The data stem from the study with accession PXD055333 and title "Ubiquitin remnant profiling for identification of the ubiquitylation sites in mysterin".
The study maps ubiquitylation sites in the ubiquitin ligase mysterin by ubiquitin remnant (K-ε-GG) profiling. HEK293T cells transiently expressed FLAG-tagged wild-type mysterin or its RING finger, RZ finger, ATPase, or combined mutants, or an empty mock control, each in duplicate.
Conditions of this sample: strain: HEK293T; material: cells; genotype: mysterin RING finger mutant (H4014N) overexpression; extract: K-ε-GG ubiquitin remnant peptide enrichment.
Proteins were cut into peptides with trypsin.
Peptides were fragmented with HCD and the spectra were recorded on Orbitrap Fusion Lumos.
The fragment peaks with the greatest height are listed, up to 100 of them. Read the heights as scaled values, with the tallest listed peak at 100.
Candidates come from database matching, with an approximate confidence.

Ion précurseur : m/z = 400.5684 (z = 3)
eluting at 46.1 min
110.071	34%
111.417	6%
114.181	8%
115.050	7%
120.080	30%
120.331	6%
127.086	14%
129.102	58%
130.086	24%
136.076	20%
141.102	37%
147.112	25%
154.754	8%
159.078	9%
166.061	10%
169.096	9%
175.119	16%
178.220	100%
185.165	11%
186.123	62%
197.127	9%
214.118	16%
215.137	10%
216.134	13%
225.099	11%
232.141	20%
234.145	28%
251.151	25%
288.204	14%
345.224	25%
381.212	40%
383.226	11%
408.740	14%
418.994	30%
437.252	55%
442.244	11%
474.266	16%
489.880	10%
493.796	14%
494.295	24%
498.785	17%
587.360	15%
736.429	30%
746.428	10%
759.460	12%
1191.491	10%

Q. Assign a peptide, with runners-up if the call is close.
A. NVIHK(+114.04)IFSK (confidence 0.99)

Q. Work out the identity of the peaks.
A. 110.071 is imm. H; 120.080 is imm. F; 129.102 is y1-H2O; 130.086 is y1-NH3; 147.112 is y1; 186.123 is a2; 214.118 is b2; 216.134 is y2-H2O; 234.145 is y2; 251.151 is IH internal; 381.212 is y3; 437.252 is y6++; 493.796 is y7++; 494.295 is y4; 736.429 is y5

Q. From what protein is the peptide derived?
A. Eukaryotic translation initiation factor 3 subunit B (EIF3B, P55884), residues 205 to 213.

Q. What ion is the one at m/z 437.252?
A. Ion y6++ is the peak at m/z 437.252: the last 6 residues (HKIFSK), charge 2+.